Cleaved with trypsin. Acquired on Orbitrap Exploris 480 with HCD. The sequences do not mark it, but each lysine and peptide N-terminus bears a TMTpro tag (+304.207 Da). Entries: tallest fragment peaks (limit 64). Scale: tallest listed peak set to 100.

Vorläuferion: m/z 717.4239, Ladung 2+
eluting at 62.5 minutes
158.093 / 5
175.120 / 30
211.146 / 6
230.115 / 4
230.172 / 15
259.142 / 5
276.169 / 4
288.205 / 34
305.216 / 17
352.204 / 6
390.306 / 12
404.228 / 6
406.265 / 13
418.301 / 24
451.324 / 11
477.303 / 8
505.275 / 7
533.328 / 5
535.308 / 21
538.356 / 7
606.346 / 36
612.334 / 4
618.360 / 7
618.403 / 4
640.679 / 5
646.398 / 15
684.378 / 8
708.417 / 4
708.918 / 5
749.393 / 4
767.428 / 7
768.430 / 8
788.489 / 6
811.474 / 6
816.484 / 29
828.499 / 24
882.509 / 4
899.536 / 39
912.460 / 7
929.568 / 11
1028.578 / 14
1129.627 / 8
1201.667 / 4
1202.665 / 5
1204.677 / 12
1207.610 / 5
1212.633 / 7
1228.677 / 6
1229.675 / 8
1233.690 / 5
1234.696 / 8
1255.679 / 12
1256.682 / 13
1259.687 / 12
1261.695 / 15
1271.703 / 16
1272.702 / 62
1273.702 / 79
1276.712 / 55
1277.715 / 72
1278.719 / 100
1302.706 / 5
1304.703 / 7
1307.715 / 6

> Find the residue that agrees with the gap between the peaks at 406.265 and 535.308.
The peaks are 129.043 apart, matching glutamate (E) with residue mass 129.043.

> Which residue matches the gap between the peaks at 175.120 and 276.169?
Observed 101.049, residue mass 101.048, matched to threonine (T).

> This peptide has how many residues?
Residues: 10.

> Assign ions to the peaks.
y8	899.54
b3	606.35
y1	175.12
b5	816.48
y7	828.50
b2	535.31
cleaved tag	305.22
y9	1028.58
b1	406.27
b6	929.57
y4	505.28
y5	618.36
y3	404.23
y7-NH3	811.47
a5	788.49
y2-NH3	259.14
y1-NH3	158.09
prec-H2O++ isotope	708.92
prec-H2O++	708.42
y8-NH3	882.51
y2	276.17

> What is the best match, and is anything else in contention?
{"TEAPLLTQTR": "99%"}

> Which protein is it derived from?
Sodium channel modifier 1 (Scnm1, Q8K136), residues 101 to 110.

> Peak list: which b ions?
b1, b2, b3, b5 and b6.